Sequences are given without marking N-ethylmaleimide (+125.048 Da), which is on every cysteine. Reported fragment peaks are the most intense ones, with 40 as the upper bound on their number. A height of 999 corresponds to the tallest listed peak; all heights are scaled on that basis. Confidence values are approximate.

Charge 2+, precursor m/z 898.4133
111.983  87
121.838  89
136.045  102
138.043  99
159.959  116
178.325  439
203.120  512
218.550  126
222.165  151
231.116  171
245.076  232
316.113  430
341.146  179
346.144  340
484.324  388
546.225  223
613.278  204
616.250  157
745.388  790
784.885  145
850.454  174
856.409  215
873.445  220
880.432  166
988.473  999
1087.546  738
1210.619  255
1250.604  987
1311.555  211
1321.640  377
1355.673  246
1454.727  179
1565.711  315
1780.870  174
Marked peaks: {"745.388": "y6+", "873.445": "y7+", "988.473": "y8+", "1087.546": "y9+", "1250.604": "y10+", "1321.640": "y11+", "1565.711": "y13+", "231.116": "b2+", "346.144": "b3+", "546.225": "b5+", "203.120": "a2+", "245.076": "int(DE)", "316.113": "int(DEA)", "341.146": "int(DQP)"}
Best match: MVDEAYVDQPSWVEK (secure, 99%)
Elemental formula: C80H118N18O27S
Monoisotopic mass: 1794.8135 Da
Precursor error: -0.8 ppm
Matched intensity: 64%
Measured neutral mass: 1794.812 Da
Order not shown by the fragments: M1-V2, P10-K15

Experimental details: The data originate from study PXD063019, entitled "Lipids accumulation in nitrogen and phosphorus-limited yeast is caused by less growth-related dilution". Species listed for the study: Yarrowia lipolytica and Rhodotorula toruloides. Recorded for this sample: strain: IFO0880; material: cells; method: label-free data-dependent acquisition, Orbitrap Fusion Lumos. The digesting enzyme was trypsin. Fragmentation mode: HCD.